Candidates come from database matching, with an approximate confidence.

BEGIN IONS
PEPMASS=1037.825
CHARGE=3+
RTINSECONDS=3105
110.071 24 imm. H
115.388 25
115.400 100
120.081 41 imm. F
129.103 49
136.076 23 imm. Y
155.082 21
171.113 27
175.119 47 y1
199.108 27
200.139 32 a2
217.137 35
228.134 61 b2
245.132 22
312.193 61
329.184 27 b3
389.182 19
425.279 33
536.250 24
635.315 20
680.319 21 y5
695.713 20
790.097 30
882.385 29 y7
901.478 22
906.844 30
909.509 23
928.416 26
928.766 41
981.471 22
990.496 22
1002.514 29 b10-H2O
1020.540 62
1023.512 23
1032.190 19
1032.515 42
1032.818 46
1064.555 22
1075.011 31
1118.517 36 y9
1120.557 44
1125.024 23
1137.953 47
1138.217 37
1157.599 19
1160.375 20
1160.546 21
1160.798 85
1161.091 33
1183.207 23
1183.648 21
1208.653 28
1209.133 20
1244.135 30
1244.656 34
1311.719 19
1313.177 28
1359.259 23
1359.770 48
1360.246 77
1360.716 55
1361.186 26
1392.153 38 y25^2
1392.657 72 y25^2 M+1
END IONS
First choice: NLTPYGAFVGLEEGIDGM(ox)IHVSDMSWTR
Assignment confidence: weak

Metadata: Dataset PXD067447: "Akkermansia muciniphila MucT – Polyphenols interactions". The material is from Akkermansia muciniphila ATCC BAA-835. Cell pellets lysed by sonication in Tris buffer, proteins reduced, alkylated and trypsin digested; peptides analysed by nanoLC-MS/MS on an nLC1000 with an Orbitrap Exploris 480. Protease used: trypsin. The measurements used Orbitrap Exploris 480 as the mass spectrometer and HCD for fragmentation.